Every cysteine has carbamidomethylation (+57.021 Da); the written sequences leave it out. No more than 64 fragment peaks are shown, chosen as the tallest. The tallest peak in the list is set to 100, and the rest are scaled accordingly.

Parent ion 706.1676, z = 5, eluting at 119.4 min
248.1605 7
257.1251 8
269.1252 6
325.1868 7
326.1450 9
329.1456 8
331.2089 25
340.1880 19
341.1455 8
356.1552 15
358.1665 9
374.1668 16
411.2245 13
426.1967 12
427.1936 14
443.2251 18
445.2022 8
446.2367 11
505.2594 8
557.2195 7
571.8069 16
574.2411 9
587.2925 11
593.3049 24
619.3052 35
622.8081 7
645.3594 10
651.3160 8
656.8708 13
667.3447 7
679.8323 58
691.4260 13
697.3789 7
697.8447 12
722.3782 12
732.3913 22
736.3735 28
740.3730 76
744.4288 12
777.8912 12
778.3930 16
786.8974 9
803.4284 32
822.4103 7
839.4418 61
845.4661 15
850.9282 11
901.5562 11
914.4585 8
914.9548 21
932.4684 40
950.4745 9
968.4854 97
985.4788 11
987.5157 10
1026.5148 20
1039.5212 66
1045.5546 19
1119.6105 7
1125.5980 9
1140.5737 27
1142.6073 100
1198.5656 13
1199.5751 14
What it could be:
#1 LRHTHVQDGEAGGITQQIGATNVPLEAINEQTK picked at isotope +1, probability 0.85
Modified residues: none | Calculated mass: 3524.7972 Da | Backbone bonds with an ion: 19 of 32 | Protein: Eukaryotic translation initiation factor 5B (EIF5B, O60841) | Protein positions: 651-683 | Protein's organism: Homo sapiens | Precursor neutral mass: 3525.802 Da (M+1 peak)
Annotation: 248.1605 y2; 505.2594 y4; 619.3052 y5; 732.3913 y6; 803.4284 y7; 932.4684 y8; 1045.5546 y9; 1142.6073 y10; 571.8069 y10++; 645.3594 b5; 744.4288 b6; 987.5157 b8; 587.2925 b10++; 622.8081 b11++; 651.3160 b12++; 679.8323 b13++; 736.3735 b14++; 786.8974 b15++; 850.9282 b16++; 914.9548 b17++; 914.4585 y8-H2O; 1026.5148 b9-H2O; 777.8912 b15-H2O++; 257.1251 int(QQ); 340.1880 int(PLE); 411.2245 int(PLEA); 778.3930 b15-H2O++ isotope

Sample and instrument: Taxonomy: Homo sapiens. Sample details: material: cell line; strain: OVCAR5. Peptides were generated by digestion with trypsin. Spectra were acquired by HCD fragmentation.